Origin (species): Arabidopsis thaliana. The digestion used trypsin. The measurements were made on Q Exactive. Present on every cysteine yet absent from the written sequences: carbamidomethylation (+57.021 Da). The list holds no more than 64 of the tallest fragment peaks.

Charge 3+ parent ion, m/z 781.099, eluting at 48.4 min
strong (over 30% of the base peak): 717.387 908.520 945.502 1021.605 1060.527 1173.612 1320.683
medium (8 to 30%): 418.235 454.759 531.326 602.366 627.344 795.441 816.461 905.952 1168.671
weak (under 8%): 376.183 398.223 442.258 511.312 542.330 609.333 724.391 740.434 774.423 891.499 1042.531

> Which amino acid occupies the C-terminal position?
That is arginine (R).

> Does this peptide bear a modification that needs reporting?
No modification to report.

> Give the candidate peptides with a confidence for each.
  LAKENAPAIIFIDEVDAIATAR (high, 99%)

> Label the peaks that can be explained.
y4 418.235, y5 531.326, y6 602.366, y7 717.387, y8 816.461, y9 945.502, y10 1060.527, y11 1173.612, y12 1320.683, b4 442.258, b6 627.344, b7 724.391, b8 795.441, b8 2+ 398.223, b9 908.520, b9 2+ 454.759, b10 1021.605, b10 2+ 511.312, b11 1168.671, y10-H2O 1042.531, b6-H2O 609.333, b9-NH3 891.499, PAIIF internal 542.330

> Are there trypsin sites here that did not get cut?
n = 1; after K3.